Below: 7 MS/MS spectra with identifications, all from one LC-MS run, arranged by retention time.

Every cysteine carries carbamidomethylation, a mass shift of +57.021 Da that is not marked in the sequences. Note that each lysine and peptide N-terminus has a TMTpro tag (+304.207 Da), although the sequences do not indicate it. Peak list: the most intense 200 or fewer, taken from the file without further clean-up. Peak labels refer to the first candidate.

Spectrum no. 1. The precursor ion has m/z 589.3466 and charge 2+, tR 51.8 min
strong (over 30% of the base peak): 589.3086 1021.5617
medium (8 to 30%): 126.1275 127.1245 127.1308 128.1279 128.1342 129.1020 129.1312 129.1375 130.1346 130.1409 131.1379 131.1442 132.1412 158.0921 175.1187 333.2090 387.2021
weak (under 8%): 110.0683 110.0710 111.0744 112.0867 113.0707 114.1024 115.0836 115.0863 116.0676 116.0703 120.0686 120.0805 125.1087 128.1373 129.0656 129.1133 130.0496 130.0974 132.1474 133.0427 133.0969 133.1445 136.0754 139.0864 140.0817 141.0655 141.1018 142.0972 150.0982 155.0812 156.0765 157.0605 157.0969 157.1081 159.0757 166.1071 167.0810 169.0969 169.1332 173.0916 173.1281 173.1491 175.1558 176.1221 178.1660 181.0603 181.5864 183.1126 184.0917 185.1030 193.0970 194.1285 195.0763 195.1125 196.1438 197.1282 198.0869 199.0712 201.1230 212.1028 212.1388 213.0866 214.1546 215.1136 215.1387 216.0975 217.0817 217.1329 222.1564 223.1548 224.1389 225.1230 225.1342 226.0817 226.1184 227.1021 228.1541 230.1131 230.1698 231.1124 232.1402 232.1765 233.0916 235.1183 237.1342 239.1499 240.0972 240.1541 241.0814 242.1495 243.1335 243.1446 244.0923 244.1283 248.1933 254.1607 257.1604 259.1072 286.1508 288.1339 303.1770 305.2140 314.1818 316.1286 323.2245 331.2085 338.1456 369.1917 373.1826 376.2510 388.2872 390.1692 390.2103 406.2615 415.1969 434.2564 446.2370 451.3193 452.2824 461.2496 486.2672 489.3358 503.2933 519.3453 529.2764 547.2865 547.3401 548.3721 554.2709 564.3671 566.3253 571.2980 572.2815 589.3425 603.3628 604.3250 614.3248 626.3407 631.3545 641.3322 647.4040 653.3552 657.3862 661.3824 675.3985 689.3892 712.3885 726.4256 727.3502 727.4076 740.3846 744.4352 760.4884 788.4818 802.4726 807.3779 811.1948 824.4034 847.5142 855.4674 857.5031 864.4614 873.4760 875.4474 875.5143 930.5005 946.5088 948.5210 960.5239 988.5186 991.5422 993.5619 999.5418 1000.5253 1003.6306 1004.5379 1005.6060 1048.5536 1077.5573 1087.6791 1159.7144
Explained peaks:
  112.0867 imm. R-NH3
  126.1275 reporter ion
  127.1245 reporter ion
  127.1308 reporter ion
  128.1279 reporter ion
  128.1342 reporter ion
  128.1373 reporter ion
  129.1133 imm. R
  129.1312 reporter ion
  129.1375 reporter ion
  130.1346 reporter ion
  130.1409 reporter ion
  131.1379 reporter ion
  131.1442 reporter ion
  132.1412 reporter ion
  132.1474 reporter ion
  133.1445 reporter ion
  157.1081 y1-H2O
  158.0921 y1-NH3
  175.1187 y1
  176.1221 y1+i
  243.1446 y4-H2O^2
  286.1508 y2-NH3
  303.1770 y2
  305.2140 tag ion
  373.1826 y3-NH3
  390.2103 y3
  406.2615 a1
  434.2564 b1
  486.2672 y4-NH3
  503.2933 y4
  519.3453 a2
  547.3401 b2
  589.3425 precursor^2
  614.3248 y5-NH3
  631.3545 y5
  647.4040 a3
  657.3862 b3-H2O
  675.3985 b3
  726.4256 y6-H2O
  727.4076 y6-NH3
  744.4352 y6
  760.4884 a4
  788.4818 b4
  847.5142 a5
  857.5031 b5-H2O
  875.5143 b5
Candidate: ELQISQR
Estimated confidence: confident
Molecular formula: C44[13C]7H89N13[15N]2O16 | Bond coverage: 6 of 6

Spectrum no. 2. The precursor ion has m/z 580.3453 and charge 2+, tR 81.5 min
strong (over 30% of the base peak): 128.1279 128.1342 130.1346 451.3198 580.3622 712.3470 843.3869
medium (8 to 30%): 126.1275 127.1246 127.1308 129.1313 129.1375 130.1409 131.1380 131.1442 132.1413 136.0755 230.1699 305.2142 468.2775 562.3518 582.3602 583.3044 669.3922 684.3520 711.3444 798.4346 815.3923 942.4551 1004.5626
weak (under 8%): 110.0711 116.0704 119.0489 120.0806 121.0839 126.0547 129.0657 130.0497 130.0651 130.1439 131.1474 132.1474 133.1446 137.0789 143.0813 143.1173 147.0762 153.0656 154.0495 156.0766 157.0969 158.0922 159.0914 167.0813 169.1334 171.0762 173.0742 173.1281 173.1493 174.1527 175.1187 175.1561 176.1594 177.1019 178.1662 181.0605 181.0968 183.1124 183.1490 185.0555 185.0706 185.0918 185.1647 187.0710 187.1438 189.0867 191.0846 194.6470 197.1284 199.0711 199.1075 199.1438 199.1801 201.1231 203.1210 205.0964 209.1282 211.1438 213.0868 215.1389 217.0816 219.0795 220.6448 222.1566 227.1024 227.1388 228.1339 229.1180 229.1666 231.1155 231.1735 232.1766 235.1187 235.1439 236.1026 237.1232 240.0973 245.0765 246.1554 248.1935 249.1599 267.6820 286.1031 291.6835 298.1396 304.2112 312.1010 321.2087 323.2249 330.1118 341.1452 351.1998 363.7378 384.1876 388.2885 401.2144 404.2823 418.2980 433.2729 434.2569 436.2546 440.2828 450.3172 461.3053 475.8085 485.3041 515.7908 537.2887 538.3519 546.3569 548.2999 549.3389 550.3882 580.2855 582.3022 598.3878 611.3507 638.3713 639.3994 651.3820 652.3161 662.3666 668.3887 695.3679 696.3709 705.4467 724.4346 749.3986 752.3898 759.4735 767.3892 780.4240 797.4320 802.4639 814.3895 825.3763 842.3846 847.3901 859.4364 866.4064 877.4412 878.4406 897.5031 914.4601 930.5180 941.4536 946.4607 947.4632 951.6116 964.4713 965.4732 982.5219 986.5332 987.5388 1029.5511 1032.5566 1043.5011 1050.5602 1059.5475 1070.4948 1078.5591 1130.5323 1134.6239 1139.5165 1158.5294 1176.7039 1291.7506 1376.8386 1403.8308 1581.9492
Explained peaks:
  126.1275 reporter ion
  127.1246 reporter ion
  127.1308 reporter ion
  128.1279 reporter ion
  128.1342 reporter ion
  129.1313 reporter ion
  129.1375 reporter ion
  130.1346 reporter ion
  130.1409 reporter ion
  130.1439 reporter ion
  131.1380 reporter ion
  131.1442 reporter ion
  131.1474 reporter ion
  132.1413 reporter ion
  132.1474 reporter ion
  133.1446 reporter ion
  158.0922 y1-NH3
  175.1187 y1
  305.2142 tag ion
  384.1876 y3-NH3
  401.2144 y3
  436.2546 b1
  549.3389 b2
  611.3507 y5
  724.4346 y6
  759.4735 b4
Candidate: MLPLPER
Estimated confidence: fairly confident
Molecular formula: C46[13C]7H91N11[15N]2O13S | Bond coverage: 4 of 6 | From protein: Villin-like protein (Vill, Q91YD6)
Probably co-isolated: YDEMVESMK (3+), giving y1 451.3198, y2 582.3602, b2 583.3044, y3 669.3922, b3 712.3470, y4 798.4346, b4 843.3869, y5 897.5031, b5 942.4551, b7 1158.5294

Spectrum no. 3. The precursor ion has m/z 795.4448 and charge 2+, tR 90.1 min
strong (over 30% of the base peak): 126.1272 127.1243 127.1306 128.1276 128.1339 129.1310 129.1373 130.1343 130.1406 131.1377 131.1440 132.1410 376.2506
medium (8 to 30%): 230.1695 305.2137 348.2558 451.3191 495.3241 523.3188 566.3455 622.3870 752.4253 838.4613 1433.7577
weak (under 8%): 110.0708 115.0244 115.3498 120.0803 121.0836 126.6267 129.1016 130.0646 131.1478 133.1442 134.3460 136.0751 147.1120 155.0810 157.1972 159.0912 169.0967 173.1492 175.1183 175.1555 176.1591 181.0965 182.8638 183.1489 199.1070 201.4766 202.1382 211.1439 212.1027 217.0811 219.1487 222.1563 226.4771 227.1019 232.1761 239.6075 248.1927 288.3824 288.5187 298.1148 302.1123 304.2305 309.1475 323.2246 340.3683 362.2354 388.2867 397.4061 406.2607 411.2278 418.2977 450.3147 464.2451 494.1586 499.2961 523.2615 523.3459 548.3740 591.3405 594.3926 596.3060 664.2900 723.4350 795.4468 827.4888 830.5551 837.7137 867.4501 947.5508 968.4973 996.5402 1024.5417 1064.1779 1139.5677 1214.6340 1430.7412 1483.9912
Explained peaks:
  120.0803 imm. F
  121.0836 imm. F+i
  126.1272 reporter ion
  127.1243 reporter ion
  127.1306 reporter ion
  128.1276 reporter ion
  128.1339 reporter ion
  129.1310 reporter ion
  129.1373 reporter ion
  130.1343 reporter ion
  130.1406 reporter ion
  131.1377 reporter ion
  131.1440 reporter ion
  131.1478 reporter ion
  132.1410 reporter ion
  133.1442 reporter ion
  159.0912 imm. W
  217.0811 internal TD
  302.1123 internal DW
  305.2137 tag ion
  348.2558 a1
  376.2506 b1
  451.3191 y1
  495.3241 a2
  523.3188 b2
  566.3455 y2
  594.3926 a3
  622.3870 b3
  723.4350 b4
  752.4253 y3
  795.4468 precursor^2
  838.4613 b5
  867.4501 y4
  968.4973 y5
  996.5402 a6
  1024.5417 b6
  1139.5677 b7
  1214.6340 y7
Candidate: AFVTDWDK
Estimated confidence: confident
Molecular formula: C62[13C]14H114N12[15N]4O20 | Bond coverage: 7 of 7 | From protein: ATPase family AAA domain-containing protein 3A (Atad3a, Q925I1)

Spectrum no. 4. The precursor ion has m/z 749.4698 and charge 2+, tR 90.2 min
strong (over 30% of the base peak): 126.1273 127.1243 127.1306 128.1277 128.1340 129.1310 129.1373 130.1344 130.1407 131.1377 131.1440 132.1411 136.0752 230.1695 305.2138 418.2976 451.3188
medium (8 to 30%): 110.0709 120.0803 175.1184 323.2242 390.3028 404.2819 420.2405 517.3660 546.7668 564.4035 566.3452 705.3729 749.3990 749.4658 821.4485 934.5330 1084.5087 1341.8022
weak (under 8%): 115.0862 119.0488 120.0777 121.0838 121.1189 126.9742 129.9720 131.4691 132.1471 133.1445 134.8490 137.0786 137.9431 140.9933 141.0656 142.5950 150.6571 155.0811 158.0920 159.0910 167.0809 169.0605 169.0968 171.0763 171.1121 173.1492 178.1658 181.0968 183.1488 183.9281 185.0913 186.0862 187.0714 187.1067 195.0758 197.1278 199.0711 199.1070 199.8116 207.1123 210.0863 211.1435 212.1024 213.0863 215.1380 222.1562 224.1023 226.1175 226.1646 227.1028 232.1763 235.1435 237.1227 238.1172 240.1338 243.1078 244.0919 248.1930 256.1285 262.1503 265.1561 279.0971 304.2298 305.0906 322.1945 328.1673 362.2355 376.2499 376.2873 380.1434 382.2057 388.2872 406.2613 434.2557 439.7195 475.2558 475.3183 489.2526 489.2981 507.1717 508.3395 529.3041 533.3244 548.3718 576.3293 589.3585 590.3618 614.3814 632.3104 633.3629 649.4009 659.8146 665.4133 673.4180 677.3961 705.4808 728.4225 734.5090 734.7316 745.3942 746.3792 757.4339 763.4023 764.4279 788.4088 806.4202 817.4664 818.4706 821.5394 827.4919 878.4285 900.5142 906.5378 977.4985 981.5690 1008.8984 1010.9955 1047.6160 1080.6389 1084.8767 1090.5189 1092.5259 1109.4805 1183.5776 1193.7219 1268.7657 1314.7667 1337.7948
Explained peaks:
  126.1273 reporter ion
  127.1243 reporter ion
  127.1306 reporter ion
  128.1277 reporter ion
  128.1340 reporter ion
  129.1310 reporter ion
  129.1373 reporter ion
  130.1344 reporter ion
  130.1407 reporter ion
  131.1377 reporter ion
  131.1440 reporter ion
  132.1411 reporter ion
  132.1471 reporter ion
  133.1445 reporter ion
  305.0906 internal CSG
  305.2138 tag ion
  390.3028 a1
  418.2976 b1
  451.3188 y1
  517.3660 b2
  564.4035 y2
  649.4009 a3
  677.3961 b3
  734.5090 y4
  749.4658 precursor^2
  764.4279 b4
  821.4485 b5
  821.5394 y5
  906.5378 a6
  934.5330 b6
  981.5690 y6
  1047.6160 b7
  1080.6389 y7
Candidate: LVCSGLLK
Estimated confidence: confident
Molecular formula: C55[13C]14H122N12[15N]4O17S | Bond coverage: 7 of 7 | From protein: Prenylcysteine oxidase 1-like (Pcyox1l, Q8C7K6)
Probably co-isolated: SHYADVDPENQNFLLESNLGK (4+), giving y2 508.3395, b2 529.3041, b4 763.4023, b5 878.4285, b6 977.4985, b7 1092.5259

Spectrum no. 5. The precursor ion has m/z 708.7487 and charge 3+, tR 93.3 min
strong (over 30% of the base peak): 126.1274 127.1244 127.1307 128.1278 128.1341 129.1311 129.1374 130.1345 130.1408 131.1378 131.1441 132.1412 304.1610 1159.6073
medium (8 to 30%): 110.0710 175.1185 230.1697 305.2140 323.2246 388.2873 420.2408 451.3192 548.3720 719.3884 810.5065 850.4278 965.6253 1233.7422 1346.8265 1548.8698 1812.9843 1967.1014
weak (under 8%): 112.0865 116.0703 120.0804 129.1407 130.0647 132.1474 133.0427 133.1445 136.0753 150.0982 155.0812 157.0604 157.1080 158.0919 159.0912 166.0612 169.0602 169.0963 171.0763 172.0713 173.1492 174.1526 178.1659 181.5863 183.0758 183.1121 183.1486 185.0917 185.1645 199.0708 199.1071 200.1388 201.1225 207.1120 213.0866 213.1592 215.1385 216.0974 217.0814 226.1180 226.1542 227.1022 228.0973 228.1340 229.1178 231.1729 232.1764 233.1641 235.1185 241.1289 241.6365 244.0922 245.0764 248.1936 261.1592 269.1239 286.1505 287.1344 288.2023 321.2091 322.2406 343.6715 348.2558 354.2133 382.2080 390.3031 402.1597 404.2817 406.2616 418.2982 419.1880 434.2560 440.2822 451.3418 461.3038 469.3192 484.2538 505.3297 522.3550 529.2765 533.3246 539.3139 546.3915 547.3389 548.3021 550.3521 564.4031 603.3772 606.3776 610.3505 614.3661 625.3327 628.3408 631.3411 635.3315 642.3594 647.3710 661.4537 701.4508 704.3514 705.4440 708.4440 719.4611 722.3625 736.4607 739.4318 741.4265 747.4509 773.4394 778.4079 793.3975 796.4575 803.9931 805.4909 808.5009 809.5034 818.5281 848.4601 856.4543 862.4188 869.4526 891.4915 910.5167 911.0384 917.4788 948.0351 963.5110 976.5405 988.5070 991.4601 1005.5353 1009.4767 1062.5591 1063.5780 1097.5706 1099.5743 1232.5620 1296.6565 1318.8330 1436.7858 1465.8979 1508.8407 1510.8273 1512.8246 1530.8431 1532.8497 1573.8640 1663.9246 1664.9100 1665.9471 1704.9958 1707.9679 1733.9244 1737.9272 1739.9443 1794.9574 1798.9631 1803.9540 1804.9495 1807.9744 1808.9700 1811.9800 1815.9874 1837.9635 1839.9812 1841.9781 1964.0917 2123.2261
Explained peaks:
  112.0865 imm. R-NH3
  120.0804 imm. F
  126.1274 reporter ion
  127.1244 reporter ion
  127.1307 reporter ion
  128.1278 reporter ion
  128.1341 reporter ion
  129.1311 reporter ion
  129.1374 reporter ion
  129.1407 reporter ion
  130.1345 reporter ion
  130.1408 reporter ion
  131.1378 reporter ion
  131.1441 reporter ion
  132.1412 reporter ion
  132.1474 reporter ion
  133.1445 reporter ion
  157.1080 y1-H2O
  158.0919 y1-NH3
  175.1185 y1
  269.1239 internal PGN
  286.1505 y2-H2O
  287.1344 y2-NH3
  304.1610 y2
  305.2140 tag ion
  382.2080 internal PGNI
  402.1597 y3-NH3
  419.1880 y3
  420.2408 b1
  505.3297 a2
  529.2765 internal PGNIF
  533.3246 b2
  631.3411 y5
  642.3594 internal PGNIFL
  747.4509 b8^2
  778.4079 y6
  796.4575 y11^2
  803.9931 b9^2
  891.4915 y7
  911.0384 b11^2
  965.6253 b3
  988.5070 y8-NH3
  1005.5353 y8
  1062.5591 y9
  1159.6073 y10
  1233.7422 b6
  1318.8330 a7
  1346.8265 b7
  1704.9958 y12
Candidate: DLKPGNIFLVDER
Estimated confidence: confident
Molecular formula: C84[13C]14H160N20[15N]4O27 | Bond coverage: 12 of 12 | From protein: Interferon-induced, double-stranded RNA-activated protein kinase (Eif2ak2, Q03963)

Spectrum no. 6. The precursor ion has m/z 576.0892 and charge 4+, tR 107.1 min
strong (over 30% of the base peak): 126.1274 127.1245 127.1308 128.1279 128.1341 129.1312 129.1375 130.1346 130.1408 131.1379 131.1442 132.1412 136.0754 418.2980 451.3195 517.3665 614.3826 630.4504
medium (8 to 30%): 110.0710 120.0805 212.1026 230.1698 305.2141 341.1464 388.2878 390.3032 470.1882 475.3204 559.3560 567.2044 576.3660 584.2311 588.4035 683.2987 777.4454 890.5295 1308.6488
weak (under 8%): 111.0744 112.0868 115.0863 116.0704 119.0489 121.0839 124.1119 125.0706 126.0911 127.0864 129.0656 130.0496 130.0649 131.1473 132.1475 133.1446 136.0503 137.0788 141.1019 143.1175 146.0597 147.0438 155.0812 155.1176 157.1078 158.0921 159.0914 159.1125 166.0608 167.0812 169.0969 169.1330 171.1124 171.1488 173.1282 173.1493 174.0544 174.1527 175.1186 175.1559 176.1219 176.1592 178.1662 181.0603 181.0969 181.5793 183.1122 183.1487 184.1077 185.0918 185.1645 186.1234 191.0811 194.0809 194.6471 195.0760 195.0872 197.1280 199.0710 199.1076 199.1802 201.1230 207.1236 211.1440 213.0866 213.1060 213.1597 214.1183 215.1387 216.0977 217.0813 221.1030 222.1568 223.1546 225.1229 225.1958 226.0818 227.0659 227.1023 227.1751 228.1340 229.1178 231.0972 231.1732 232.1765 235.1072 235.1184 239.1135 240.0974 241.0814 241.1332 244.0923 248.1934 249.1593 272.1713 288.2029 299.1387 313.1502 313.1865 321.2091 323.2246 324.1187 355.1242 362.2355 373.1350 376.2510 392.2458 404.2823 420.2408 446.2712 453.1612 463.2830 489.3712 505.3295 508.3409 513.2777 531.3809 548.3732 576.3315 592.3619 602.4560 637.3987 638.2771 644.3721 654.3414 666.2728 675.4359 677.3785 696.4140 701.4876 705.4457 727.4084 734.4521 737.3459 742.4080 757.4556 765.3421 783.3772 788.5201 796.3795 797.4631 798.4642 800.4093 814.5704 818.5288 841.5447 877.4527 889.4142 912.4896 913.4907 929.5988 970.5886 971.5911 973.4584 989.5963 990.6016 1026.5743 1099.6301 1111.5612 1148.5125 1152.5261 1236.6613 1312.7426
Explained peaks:
  126.1274 reporter ion
  127.1245 reporter ion
  127.1308 reporter ion
  128.1279 reporter ion
  128.1341 reporter ion
  129.1312 reporter ion
  129.1375 reporter ion
  130.1346 reporter ion
  130.1408 reporter ion
  131.1379 reporter ion
  131.1442 reporter ion
  131.1473 reporter ion
  132.1412 reporter ion
  132.1475 reporter ion
  133.1446 reporter ion
  136.0754 imm. Y
  137.0788 imm. Y+i
  183.1487 internal IP-CO
  184.1077 internal PN-CO
  185.1645 internal VI-CO
  186.1234 internal NV-CO
  211.1440 internal IP
  212.1026 internal PN
  213.1060 internal PN+i
  213.1597 internal VI
  214.1183 internal NV
  216.0977 internal NE-CO
  226.0818 internal NE-H2O
  244.0923 internal NE
  305.2141 tag ion
  313.1865 internal NVV
  341.1464 internal PNE
  355.1242 internal NEE-H2O
  373.1350 internal NEE
  390.3032 a1
  418.2980 b1
  451.3195 y1
  470.1882 internal PNEE
  489.3712 a2
  517.3665 b2
  584.2311 internal PNEEN
  602.4560 a3
  614.3826 y2
  630.4504 b3
  683.2987 internal PNEENV
  777.4454 y3
  841.5447 b5
  890.5295 y4
  970.5886 b6
  971.5911 b6+i
  989.5963 y5
  1099.6301 b7
  1312.7426 b9
Candidate: IVIPNEENVVIYYK
Estimated confidence: confident
Molecular formula: C96[13C]14H175N19[15N]4O29 | Bond coverage: 11 of 13

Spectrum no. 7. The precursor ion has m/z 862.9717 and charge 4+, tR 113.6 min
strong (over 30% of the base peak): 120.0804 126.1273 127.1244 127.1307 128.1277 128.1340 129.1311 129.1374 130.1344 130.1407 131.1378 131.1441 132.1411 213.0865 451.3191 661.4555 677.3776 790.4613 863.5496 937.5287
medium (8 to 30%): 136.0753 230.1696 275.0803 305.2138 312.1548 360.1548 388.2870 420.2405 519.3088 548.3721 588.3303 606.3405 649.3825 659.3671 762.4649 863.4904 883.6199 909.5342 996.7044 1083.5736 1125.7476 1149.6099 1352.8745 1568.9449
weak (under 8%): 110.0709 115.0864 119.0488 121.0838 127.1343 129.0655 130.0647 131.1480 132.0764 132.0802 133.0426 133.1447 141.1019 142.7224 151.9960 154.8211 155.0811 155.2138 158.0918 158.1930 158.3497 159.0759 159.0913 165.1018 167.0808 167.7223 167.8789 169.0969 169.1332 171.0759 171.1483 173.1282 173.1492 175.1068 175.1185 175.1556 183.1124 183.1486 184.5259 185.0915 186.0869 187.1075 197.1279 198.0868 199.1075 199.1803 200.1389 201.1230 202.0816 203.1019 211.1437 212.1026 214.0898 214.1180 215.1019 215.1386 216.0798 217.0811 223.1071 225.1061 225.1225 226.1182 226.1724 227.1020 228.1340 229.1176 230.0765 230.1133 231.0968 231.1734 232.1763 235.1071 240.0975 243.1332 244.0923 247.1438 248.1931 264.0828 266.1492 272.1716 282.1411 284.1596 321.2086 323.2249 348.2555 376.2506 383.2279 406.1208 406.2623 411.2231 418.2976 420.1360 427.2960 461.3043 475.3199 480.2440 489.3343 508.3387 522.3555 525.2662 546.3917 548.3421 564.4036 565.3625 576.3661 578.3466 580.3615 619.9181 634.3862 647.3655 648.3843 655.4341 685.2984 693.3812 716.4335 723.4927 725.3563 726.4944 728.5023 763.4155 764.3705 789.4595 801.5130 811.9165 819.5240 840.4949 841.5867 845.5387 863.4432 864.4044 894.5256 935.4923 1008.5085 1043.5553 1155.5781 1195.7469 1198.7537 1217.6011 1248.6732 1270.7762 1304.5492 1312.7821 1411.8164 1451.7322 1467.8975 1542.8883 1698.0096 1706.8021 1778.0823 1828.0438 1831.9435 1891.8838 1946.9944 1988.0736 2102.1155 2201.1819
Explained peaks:
  120.0804 imm. F
  121.0838 imm. F+i
  126.1273 reporter ion
  127.1244 reporter ion
  127.1307 reporter ion
  127.1343 reporter ion
  128.1277 reporter ion
  128.1340 reporter ion
  129.1311 reporter ion
  129.1374 reporter ion
  130.1344 reporter ion
  130.1407 reporter ion
  131.1378 reporter ion
  131.1441 reporter ion
  131.1480 reporter ion
  132.1411 reporter ion
  133.0426 imm. C(cam)
  133.1447 reporter ion
  159.0759 internal SA
  169.0969 internal VS-H2O
  185.0915 internal PD-CO
  187.1075 internal VS
  200.1389 internal NL-CO
  202.0816 internal DN-CO
  212.1026 internal QT-H2O
  213.0865 internal PD
  214.0898 internal PD+i
  214.1180 internal VN
  215.1019 internal DV
  215.1386 internal LE-CO
  217.0811 internal TD
  225.1225 internal LE-H2O
  228.1340 internal NL
  230.0765 internal DN
  230.1133 internal QT
  243.1332 internal LE
  275.0803 internal NC
  305.2138 tag ion
  312.1548 internal PDV
  360.1548 internal FPD
  406.1208 internal NCM
  411.2231 internal PDVV
  420.1360 internal CMQ
  420.2405 b1
  451.3191 y1
  519.3088 b2
  525.2662 internal PDVVN
  546.3917 internal LK
  578.3466 a3
  588.3303 b3-H2O
  606.3405 b3
  619.9181 y5^2
  649.3825 a4
  659.3671 b4-H2O
  677.3776 b4
  685.2984 internal PDVVNC
  762.4649 a5
  790.4613 b5
  840.4949 y9-NH3^2
  883.6199 y2
  909.5342 a6
  937.5287 b6
  996.7044 y3
  1125.7476 y4
  1149.6099 b8
  1248.6732 b9
  1352.8745 y6
  1467.8975 y7
  1568.9449 y8
  1828.0438 y10
  1988.0736 y11
  2102.1155 y12
  2201.1819 y13
Candidate: DVSALFPDVVNCMQTDNLELKK
Estimated confidence: confident
Molecular formula: C133[13C]21H253N31[15N]6O46S2 | Bond coverage: 19 of 21 | From protein: AP-1 complex subunit beta-1 (Ap1b1, O35643)

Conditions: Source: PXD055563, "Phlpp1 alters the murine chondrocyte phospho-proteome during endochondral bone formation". The sample is from Mus musculus. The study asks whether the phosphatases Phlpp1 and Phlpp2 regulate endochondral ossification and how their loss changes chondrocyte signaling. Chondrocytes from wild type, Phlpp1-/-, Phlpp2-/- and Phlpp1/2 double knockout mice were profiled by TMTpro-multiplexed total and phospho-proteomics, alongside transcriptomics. Digestion was done with trypsin. Spectrometer: Orbitrap Fusion Lumos.